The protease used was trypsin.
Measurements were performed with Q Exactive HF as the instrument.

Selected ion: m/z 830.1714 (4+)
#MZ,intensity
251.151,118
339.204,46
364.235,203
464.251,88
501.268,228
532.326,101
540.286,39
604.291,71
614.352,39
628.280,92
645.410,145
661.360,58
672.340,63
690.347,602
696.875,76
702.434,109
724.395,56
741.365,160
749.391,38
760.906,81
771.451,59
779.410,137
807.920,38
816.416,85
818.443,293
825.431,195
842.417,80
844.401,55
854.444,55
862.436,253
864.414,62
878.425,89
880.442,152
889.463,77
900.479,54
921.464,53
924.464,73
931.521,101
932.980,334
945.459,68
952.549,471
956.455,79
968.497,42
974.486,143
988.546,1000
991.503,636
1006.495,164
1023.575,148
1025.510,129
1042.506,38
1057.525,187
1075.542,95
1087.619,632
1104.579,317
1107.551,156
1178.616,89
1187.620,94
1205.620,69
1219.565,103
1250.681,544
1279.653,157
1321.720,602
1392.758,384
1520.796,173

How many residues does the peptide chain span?
30 amino acid residues.

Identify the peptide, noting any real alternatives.
1. LHLPALGC(cam)ELTTM(ox)SQEQAAYVGIKPEGPYK - 0.99

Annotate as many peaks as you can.
y9 at 988.546 | b9 at 991.503 | y10 at 1087.619 | y6 at 690.347 | y12 at 1321.720 | y11 at 1250.681 | y13 at 1392.758 | y17^2+ at 932.980 | b10 at 1104.579 | y7 at 818.443 | b3 at 364.235 | y15^2+ at 825.431 | y14 at 1520.796 | y18^2+ at 1006.495 | y20^2+ at 1107.551 | b6 at 645.410 | b2 at 251.151 | b7 at 702.434 | y8 at 931.521 | b5 at 532.326 | y20-CH4SO^2+ at 1075.542 | b11-H2O at 1187.620 | int PALGC(cam)E at 628.280 | y4 at 464.251 | y15-H2O^2+ at 816.416 | y14^2+ at 760.906 | y16^2+ at 889.463 | y13^2+ at 696.875 | y17-NH3^2+ at 924.464 | b11 at 1205.620 | y6-H2O at 672.340 | y12^2+ at 661.360 | int PALG at 339.204

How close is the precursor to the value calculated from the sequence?
The expected m/z is 830.1691, making the error +2.8 ppm.